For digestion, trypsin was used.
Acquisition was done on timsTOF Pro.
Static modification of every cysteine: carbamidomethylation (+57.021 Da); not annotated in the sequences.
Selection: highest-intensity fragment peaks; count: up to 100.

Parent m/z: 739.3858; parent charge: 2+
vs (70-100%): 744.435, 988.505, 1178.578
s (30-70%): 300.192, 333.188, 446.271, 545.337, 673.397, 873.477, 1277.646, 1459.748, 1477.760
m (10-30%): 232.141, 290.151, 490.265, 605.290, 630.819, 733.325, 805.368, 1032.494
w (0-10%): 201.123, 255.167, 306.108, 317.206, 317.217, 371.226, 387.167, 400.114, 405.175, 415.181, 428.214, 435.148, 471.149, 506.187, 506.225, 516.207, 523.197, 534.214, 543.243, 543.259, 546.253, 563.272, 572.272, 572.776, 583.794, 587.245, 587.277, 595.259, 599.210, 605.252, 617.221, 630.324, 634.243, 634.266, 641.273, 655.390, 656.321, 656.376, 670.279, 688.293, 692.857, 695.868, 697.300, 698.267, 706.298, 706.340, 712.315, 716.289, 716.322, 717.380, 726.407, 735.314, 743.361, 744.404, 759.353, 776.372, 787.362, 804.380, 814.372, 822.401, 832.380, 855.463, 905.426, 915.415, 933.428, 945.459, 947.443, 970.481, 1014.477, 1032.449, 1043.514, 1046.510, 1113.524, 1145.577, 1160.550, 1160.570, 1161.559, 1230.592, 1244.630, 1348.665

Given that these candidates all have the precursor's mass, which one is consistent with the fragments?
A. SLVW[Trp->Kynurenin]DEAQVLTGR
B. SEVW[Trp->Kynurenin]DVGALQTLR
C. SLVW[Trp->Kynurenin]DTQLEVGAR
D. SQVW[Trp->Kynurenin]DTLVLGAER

Chosen: A (SLVW[Trp->Kynurenin]DEAQVLTGR).

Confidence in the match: fairly high, 90%
Explained peaks: b(2) = 201.123; y(2) = 232.141; int(VW[Trp->Kynurenin]) = 290.151; b(3) = 300.192; int(W[Trp->Kynurenin]D) = 306.108; y(3) = 333.188; int(VLTG) = 371.226; int(VW[Trp->Kynurenin]D) = 405.175; int(EAQV) = 428.214; int(W[Trp->Kynurenin]DE) = 435.148; y(4) = 446.271; b(4) = 490.265; int(W[Trp->Kynurenin]DEA) = 506.187; y(5) = 545.337; b(5)-H2O = 587.277; b(5) = 605.290; y(11)-H2O²⁺ = 630.324; y(11)-NH3²⁺ = 630.819; y(6)-H2O = 655.390; y(6)-NH3 = 656.376; y(6) = 673.397; y(12)²⁺ = 695.868; b(6)-H2O = 716.322; y(7) = 744.435; b(7)-H2O = 787.362; b(7) = 805.368; y(8)-H2O = 855.463; y(8) = 873.477; b(8)-H2O = 915.415; b(8) = 933.428; y(9) = 988.505; b(9)-H2O = 1014.477; b(9) = 1032.494; b(10) = 1145.577; y(10)-H2O = 1160.570; y(10)-NH3 = 1161.559; y(10) = 1178.578; y(11) = 1277.646; precursor = 1477.760